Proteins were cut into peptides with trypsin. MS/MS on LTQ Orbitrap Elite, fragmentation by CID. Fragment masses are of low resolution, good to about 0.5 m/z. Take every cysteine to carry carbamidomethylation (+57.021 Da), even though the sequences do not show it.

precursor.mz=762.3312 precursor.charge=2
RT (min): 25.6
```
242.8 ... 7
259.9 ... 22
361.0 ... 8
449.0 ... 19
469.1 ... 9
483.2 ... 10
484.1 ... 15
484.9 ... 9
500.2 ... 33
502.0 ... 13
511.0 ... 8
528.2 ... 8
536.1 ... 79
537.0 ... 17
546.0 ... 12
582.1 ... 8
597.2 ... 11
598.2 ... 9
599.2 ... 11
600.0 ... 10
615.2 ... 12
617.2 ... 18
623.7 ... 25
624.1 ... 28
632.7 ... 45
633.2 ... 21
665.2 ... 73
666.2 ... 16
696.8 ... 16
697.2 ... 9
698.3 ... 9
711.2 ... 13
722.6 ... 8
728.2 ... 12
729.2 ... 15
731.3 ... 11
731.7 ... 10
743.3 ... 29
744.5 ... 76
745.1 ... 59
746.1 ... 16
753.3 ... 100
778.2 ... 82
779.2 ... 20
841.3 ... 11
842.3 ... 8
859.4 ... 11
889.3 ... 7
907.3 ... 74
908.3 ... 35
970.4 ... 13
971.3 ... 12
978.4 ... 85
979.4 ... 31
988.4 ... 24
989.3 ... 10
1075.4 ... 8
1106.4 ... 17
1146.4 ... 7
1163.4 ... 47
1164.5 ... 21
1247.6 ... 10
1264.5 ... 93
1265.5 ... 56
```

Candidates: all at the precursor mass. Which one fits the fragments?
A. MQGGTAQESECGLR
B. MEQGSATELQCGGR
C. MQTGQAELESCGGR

(C)
Totals of matched b and y ions: 6 for A, 4 for B and 20 for C.

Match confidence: 99%
Identified fragments:
242.8  b2-NH3
259.9  b2
361.0  b3
449.0  y4
528.2  b5-H2O
536.1  y5
537.0  y5 13C
546.0  b5
582.1  y11 2+
599.2  b6-H2O
617.2  b6
632.7  y12 2+
665.2  y6
666.2  y6 13C
696.8  y13 2+
728.2  b7-H2O
729.2  b7-NH3
753.3  prec-H2O 2+
778.2  y7
779.2  y7 13C
841.3  b8-H2O
859.4  b8
889.3  y8-H2O
907.3  y8
908.3  y8 13C
970.4  b9-H2O
978.4  y9
979.4  y9 13C
988.4  b9
989.3  b9 13C
1075.4  b10
1106.4  y10
1146.4  y11-NH3
1163.4  y11
1164.5  y11 13C
1264.5  y12
1265.5  y12 13C